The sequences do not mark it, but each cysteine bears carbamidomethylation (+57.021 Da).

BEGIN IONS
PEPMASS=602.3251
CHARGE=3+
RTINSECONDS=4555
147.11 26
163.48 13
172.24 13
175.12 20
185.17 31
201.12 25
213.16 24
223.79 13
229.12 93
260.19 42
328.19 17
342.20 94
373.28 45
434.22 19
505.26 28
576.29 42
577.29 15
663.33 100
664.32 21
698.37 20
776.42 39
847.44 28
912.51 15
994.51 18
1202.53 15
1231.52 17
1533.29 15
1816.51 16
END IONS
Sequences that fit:
- IVDIGAELFAISAACVR (very strong)
Modified residues: only the fixed ones | Calculated monoisotopic mass: 1803.9553 Da | Mass error: -1.0 ppm | Explained intensity: 58% | Cleavages seen: 11 of 16 | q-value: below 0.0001 | Protein: Probable acyl-CoA dehydrogenase FadE10 (fadE10, P9WQF7) | Protein's organism: Mycobacterium tuberculosis | Measured neutral mass: 1803.953 Da | Order not shown by the fragments: I1-V2, I4-E7, C15-V16
Fragment matches: 175.12 is y1+ | 185.17 is a2+ | 201.12 is internal IS | 213.16 is b2+ | 229.12 is internal DI | 328.19 is b3+ | 434.22 is y3+ | 505.26 is y4+ | 576.29 is y5+ | 663.33 is y6+ | 698.37 is b7+ | 776.42 is y7+ | 847.44 is y8+ | 994.51 is y9+

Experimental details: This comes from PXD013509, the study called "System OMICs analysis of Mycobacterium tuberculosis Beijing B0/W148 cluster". Sample species: Mycobacterium tuberculosis. The sample: material: cells; medium: Middlebrook 7H9 with OADC; extract: whole-cell lysate, in-gel trypsin digest. Digestion of the proteins employed trypsin. Spectrometer: Q Exactive.